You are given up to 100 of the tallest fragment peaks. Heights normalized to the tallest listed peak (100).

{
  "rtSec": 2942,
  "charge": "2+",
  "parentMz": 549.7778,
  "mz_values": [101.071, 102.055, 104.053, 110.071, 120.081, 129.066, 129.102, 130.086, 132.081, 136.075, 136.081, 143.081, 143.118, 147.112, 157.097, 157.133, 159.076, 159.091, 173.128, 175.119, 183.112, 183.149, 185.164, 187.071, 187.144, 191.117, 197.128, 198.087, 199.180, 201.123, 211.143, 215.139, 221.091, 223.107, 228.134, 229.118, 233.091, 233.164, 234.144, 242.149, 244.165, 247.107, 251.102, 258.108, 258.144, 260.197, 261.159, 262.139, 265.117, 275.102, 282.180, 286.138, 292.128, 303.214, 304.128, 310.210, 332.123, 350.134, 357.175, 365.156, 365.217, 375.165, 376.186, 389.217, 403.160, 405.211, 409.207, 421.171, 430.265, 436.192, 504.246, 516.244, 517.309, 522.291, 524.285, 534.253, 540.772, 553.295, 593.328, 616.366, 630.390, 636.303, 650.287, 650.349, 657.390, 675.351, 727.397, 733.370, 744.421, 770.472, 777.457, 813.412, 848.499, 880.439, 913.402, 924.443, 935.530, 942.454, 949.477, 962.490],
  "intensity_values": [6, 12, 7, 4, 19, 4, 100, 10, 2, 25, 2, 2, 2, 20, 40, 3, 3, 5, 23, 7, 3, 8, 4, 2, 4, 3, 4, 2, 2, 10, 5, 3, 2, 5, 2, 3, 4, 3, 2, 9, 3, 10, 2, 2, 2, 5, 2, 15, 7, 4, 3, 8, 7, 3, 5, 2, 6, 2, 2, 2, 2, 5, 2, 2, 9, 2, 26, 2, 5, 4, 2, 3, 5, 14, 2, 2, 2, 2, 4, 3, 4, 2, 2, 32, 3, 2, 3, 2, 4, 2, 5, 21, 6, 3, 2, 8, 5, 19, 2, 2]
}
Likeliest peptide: GVEYGALFDK - 0.99
Theoretical neutral mass: 1097.5393 Da | Matched intensity: 63% | Bonds covered: 8 of 9 | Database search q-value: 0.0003 | From protein: AP-1 complex subunit gamma (LOC116289305, A0A6P8HHK9) | Location: 562-571 | Precursor neutral mass: 1097.541 Da
Assignments:
internal-GA-CO	101.071
imm. E	102.055
imm. F	120.081
internal-GA	129.066
a2	129.102
y1-NH3	130.086
imm. Y	136.075
y1	147.112
b2	157.097
internal-VE-CO	201.123
internal-YG	221.091
internal-VE	229.118
internal-LF-CO	233.164
internal-GAL	242.149
a3	258.144
internal-LF	261.159
y2	262.139
b3	286.138
internal-YGA	292.128
internal-EYG-H2O	332.123
internal-EYG	350.134
internal-LFD	376.186
internal-GALF	389.217
internal-YGAL	405.211
y3	409.207
internal-EYGA	421.171
y4	522.291
precursor-H2O(2+)	540.772
y5	593.328
y6	650.349
y7	813.412
y8-H2O	924.443
y8	942.454

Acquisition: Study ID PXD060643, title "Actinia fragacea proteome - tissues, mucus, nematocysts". Taxon: Actinia fragacea. Experimental condition: material: nematocysts; extract: SDT buffer protein extract, trypsin digest. For digestion, trypsin was used. Acquisition was done on Q Exactive HF.